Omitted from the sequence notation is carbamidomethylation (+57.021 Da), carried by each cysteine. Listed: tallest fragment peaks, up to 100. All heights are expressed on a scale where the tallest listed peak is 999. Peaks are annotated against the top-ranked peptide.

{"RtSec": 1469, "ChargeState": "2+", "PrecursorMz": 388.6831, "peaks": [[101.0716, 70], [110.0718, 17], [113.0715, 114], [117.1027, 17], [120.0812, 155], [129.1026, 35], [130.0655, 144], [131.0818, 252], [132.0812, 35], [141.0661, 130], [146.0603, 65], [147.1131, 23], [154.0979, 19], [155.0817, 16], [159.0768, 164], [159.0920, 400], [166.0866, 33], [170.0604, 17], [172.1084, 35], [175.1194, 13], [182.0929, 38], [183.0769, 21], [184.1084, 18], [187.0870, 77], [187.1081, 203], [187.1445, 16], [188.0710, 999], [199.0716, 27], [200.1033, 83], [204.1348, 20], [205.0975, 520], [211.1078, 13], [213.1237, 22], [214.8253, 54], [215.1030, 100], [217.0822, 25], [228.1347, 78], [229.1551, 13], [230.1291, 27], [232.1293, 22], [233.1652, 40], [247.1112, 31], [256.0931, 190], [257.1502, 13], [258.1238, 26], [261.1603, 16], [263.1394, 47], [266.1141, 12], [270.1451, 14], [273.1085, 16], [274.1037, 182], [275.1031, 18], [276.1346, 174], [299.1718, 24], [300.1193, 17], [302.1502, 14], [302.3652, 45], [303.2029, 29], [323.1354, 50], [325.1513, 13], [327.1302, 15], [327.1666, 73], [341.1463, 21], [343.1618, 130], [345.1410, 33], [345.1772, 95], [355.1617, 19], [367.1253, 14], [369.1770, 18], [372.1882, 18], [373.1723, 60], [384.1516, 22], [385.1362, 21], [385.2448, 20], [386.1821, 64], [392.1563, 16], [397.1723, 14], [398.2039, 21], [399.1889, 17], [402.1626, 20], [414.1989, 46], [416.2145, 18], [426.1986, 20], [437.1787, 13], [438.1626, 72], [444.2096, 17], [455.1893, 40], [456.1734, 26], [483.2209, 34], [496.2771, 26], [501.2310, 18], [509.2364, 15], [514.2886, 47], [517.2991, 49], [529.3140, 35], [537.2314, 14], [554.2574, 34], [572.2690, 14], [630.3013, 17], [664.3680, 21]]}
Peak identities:
205.0975,y1 +W
276.1346,y2 +A
159.0768,b2 +GT
274.1037,b3 +D
373.1723,b4 +V
501.2310,b5 +Q
572.2690,b6 +A
187.0870,y1-H2O
258.1238,y2-H2O
386.1821,y3-H2O
141.0661,b2-H2O
256.0931,b3-H2O
355.1617,b4-H2O
483.2209,b5-H2O
554.2574,b6-H2O
131.0818,a2
345.1772,a4
299.1718,internal-VQA
343.1618,internal-DVQ
414.1989,internal-DVQA
444.2096,internal-TDVQ
101.0716,immonium Q
159.0920,immonium W
Peptide call: GTDVQAW
Confidence: 95%
Formula: C34H49N9O12; Matched intensity: 43%; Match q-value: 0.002; From protein: Lysozyme C (LYZ, P00698); Taxon: Gallus gallus; Neutral mass: 775.352 Da; Termini: one end was not made by the enzyme; Order not shown by the fragments: G1-T2

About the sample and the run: The sample was taken from Legionella pneumophila. The peptides come from proteins digested with trypsin. Run on Q Exactive, fragmented with HCD.